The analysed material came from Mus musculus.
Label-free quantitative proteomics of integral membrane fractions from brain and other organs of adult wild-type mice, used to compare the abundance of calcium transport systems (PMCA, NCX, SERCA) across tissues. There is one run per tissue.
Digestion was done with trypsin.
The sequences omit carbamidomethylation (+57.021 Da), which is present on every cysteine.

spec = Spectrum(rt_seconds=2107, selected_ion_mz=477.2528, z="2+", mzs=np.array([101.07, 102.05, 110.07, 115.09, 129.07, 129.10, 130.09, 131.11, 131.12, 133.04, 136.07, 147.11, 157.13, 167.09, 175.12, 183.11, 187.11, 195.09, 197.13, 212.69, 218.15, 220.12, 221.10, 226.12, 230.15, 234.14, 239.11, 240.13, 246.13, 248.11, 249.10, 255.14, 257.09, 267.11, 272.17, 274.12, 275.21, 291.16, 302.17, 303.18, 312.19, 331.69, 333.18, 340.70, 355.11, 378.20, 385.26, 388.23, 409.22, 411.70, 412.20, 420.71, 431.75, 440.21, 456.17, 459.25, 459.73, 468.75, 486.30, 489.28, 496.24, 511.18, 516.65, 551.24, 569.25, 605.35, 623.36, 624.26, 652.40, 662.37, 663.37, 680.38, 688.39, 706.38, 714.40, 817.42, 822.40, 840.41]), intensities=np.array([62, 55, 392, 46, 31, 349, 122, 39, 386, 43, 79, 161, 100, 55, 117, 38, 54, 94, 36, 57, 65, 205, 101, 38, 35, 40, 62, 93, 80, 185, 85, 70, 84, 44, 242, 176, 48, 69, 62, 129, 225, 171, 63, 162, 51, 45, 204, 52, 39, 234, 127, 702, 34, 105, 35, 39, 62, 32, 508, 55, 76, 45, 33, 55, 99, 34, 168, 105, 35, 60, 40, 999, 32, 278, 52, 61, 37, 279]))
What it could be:
* LCGHTLPR	0.99
Theoretical neutral mass: 952.4913 Da
Precursor mass error: -0.2 ppm
Protein: Cubilin (Cubn, Q9JLB4)
Residues: 2296-2303
Protein's organism: Mus musculus
Precursor neutral mass: 952.491 Da
Residues the ladder does not order: none
Peaks accounted for:
175.12  y1
272.17  y2
385.26  y3
486.30  y4
623.36  y5
312.19  y5++
680.38  y6
340.70  y6++
840.41  y7
420.71  y7++
274.12  b2
569.25  b5
255.14  y2-NH3
605.35  y5-H2O
303.18  y5-H2O++
662.37  y6-H2O
331.69  y6-H2O++
822.40  y7-H2O
411.70  y7-H2O++
412.20  y7-NH3++
551.24  b5-H2O
246.13  a2
468.75  parent-NH3++
167.09  int. GH-CO
195.09  int. GH
221.10  int. HT-H2O
239.11  int. HT
409.22  int. GHTL
456.17  int. CGHT
110.07  imm H
133.04  imm C(cam)